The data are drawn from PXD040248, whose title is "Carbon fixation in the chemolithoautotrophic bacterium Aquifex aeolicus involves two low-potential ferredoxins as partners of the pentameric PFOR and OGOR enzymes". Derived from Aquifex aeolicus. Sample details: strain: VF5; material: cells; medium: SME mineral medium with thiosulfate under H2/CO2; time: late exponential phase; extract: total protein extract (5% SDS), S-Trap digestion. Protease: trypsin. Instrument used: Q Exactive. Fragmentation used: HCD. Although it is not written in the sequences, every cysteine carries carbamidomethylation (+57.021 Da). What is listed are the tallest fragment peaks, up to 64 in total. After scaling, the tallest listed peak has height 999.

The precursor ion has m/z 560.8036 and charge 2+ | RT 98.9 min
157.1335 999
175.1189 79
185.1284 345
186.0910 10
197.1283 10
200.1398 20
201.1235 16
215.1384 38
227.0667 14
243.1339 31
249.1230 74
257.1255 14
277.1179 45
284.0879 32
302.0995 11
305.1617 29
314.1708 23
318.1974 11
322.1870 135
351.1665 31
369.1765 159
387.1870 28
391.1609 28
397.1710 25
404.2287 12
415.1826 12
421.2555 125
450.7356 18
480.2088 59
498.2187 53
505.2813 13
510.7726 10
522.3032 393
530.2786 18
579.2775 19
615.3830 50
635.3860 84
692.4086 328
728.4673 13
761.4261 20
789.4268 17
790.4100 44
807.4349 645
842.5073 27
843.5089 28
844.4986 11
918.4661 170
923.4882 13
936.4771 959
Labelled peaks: 157.1335 (a2+) | 936.4771 (y8+) | 807.4349 (y7+) | 522.3032 (y4+) | 185.1284 (b2+) | 692.4086 (y6+) | 918.4661 (y8-H2O+) | 322.1870 (y2+) | 421.2555 (y3+) | 635.3860 (y5+) | 175.1189 (y1+) | 790.4100 (y7-NH3+) | 215.1384 (internal IT) | 284.0879 (internal EN[Deamidated]G-H2O) | 243.1339 (internal IE) | 305.1617 (y2-NH3+) | 387.1870 (internal N[Deamidated]GIT) | 314.1708 (b3+) | 789.4268 (y7-H2O+) | 201.1235 (internal TV) | 505.2813 (y4-NH3+) | 415.1826 (internal IEN[Deamidated]G) | 318.1974 (y5++) | 302.0995 (internal EN[Deamidated]G) | 197.1283 (internal IT-H2O)
Possible identities:
1. AIEN[Deamidated]GITVFR (0.99)
Theoretical neutral mass: 1119.5924 Da
Precursor mass error: +0.2 ppm
Explained intensity: 86%
Cleavages seen: 8 of 9
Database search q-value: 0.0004
From protein: Pyruvate carboxylase c-terminal domain (pycA, O67484)
Residues: 128-137
Taxon: Aquifex aeolicus
Observed mass: 1119.593 Da